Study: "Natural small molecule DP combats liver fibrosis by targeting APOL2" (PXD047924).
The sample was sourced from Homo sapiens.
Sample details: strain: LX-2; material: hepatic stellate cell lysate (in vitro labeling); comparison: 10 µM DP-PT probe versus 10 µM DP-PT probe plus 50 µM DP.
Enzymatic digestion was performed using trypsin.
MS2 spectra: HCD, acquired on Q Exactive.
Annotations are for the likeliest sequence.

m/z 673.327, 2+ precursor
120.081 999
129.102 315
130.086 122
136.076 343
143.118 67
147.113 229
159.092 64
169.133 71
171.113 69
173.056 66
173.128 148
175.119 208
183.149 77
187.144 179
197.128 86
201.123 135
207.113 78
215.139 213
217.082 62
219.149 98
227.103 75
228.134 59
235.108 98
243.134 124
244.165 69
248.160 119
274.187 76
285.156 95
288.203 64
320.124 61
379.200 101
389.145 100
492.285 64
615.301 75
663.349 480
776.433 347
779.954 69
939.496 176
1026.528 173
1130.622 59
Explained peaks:
120.081	imm F
129.102	y_1-H2O
130.086	y_1-NH3
136.076	imm Y
143.118	internal IG-CO
147.113	y_1
171.113	internal IG
173.056	b_2
207.113	internal FS-CO
228.134	internal NL
235.108	internal FS
248.160	y_2
285.156	internal IGN
320.124	b_3
379.200	y_3
389.145	b_4-H2O
492.285	y_4
663.349	y_6
776.433	y_7
939.496	y_8
1026.528	y_9
Candidate sequences: {"GDFSYIGNLMTK": "99%"}
Elemental formula: C60H92N14O19S
Monoisotopic mass: 1344.6384 Da
Share of listed intensity explained: 68%
Organism: Homo sapiens